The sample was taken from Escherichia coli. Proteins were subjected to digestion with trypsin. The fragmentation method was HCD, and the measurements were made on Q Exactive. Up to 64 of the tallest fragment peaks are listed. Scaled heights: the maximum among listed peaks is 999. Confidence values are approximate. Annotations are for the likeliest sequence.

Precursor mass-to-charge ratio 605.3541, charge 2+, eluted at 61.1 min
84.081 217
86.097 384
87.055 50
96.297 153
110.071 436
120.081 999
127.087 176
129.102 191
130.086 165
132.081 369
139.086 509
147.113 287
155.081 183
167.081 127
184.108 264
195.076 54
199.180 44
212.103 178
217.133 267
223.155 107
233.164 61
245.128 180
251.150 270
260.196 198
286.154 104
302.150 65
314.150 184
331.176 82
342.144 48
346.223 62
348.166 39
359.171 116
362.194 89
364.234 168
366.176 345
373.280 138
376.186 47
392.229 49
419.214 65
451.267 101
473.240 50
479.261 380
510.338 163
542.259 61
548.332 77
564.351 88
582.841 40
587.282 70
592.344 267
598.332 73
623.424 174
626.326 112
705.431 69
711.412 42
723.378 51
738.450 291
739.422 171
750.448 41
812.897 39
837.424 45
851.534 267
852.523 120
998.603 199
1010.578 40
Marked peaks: y1 +K (147.113) | y2 +L (260.196) | y3 +L (373.280) | y4 +H (510.338) | y5 +L (623.424) | y6 +D (738.450) | y7 +I (851.534) | y8 +F (998.603) | y9^2+ +P (548.332) | b2 +[+57.0215]-GP (212.103) | b3 +F (359.171) | b5 +ID (587.282) | b7 +LH (837.424) | b7^2+ (419.214) | y1-H2O (129.102) | y1-NH3 (130.086) | a1 (87.055) | a2 (184.108) | a3 (331.176) | int. PF-CO (217.133) | int. LH-CO (223.155) | int. PF (245.128) | int. LH (251.150) | int. LHL (364.234) | int. DLH (366.176) | int. FID (376.186) | int. PFID (473.240) | int. IDLH (479.261) | int. PFIDLH (723.378) | imm K-NH3 (84.081) | imm L/I (86.097) | imm H (110.071) | imm F (120.081)
Candidate sequences:
- [+57.0215]-GPFIDLHLLK (0.75)
- something unlisted (0.25)
Observed mass: 1208.694 Da